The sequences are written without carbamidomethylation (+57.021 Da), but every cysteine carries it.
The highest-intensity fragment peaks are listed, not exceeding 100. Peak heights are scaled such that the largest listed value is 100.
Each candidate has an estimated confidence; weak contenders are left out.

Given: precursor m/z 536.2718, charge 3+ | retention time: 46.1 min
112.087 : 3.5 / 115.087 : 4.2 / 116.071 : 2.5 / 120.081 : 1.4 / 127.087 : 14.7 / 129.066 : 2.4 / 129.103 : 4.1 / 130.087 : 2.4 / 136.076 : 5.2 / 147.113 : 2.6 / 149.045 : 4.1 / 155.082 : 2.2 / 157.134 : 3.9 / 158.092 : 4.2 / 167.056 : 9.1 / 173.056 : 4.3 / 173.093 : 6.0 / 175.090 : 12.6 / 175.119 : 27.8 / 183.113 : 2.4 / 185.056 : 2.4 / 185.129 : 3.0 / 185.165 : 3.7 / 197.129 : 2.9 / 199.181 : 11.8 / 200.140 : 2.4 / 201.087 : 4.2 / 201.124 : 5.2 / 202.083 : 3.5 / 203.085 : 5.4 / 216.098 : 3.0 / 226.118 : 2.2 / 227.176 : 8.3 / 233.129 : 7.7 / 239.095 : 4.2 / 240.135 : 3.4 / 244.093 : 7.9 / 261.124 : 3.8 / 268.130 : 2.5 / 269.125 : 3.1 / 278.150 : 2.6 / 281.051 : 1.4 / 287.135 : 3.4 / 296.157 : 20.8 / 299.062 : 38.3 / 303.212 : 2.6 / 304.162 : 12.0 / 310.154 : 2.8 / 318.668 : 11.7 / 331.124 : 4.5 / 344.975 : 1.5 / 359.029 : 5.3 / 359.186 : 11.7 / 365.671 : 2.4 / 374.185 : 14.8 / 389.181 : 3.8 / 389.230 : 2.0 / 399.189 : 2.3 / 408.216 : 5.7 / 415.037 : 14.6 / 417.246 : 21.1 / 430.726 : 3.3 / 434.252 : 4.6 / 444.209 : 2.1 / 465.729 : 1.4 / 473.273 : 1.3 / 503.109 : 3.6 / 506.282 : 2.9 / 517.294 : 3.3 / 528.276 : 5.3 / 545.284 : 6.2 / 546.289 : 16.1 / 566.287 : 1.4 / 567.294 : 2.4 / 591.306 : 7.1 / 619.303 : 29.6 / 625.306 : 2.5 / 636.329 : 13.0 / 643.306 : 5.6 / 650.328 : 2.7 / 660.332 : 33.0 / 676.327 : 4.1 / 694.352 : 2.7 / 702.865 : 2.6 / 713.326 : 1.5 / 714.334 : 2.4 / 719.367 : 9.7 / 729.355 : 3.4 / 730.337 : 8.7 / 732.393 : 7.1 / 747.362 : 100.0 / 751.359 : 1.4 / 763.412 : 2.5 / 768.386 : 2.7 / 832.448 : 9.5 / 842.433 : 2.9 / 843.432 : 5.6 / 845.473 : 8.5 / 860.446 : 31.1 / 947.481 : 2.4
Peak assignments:
m/z 175.119: y1+
m/z 304.162: y2+
m/z 417.246: y3+
m/z 546.289: y4+
m/z 660.332: y5+
m/z 702.865: y11++
m/z 768.386: y12++
m/z 203.085: b2+
m/z 359.186: b3+
m/z 619.303: b5+
m/z 310.154: b5++
m/z 747.362: b6+
m/z 374.185: b6++
m/z 860.446: b7+
m/z 430.726: b7++
m/z 947.481: b8+
m/z 158.092: y1-NH3+
m/z 287.135: y2-NH3+
m/z 528.276: y4-H2O+
m/z 643.306: y5-NH3+
m/z 694.352: y11-NH3++
m/z 729.355: b6-H2O+
m/z 730.337: b6-NH3+
m/z 365.671: b6-NH3++
m/z 842.433: b7-H2O+
m/z 465.729: b8-NH3++
m/z 175.090: a2+
m/z 591.306: a5+
m/z 719.367: a6+
m/z 832.448: a7+
m/z 183.113: internal LS-H2O
m/z 201.124: internal LS
m/z 202.083: internal SN
m/z 216.098: internal NE-CO
m/z 233.129: internal PY-CO
m/z 244.093: internal NE
m/z 261.124: internal PY
m/z 331.124: internal SNE
m/z 389.181: internal PYQ
m/z 444.209: internal LSNE
m/z 545.284: internal RPYQ
m/z 112.087: imm. R-NH3
m/z 136.076: imm. Y
Likeliest peptide: AMRPYQLSNELER (0.99)
Backbone bonds with an ion: 11 of 12; Measured neutral mass: 1605.794 Da; Order not shown by the fragments: P4-Y5

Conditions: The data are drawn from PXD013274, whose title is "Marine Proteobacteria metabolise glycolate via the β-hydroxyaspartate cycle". This one is from Paracoccus denitrificans PD1222. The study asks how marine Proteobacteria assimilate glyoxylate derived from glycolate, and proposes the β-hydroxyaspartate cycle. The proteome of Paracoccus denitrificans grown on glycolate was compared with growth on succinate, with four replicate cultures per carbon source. Sample details: strain: PD1222; material: cells; time: mid-exponential phase; extract: SDS lysate, tryptic peptides (SP3). Enzymatic digestion was performed using trypsin. Tandem mass spectra were obtained on Q Exactive.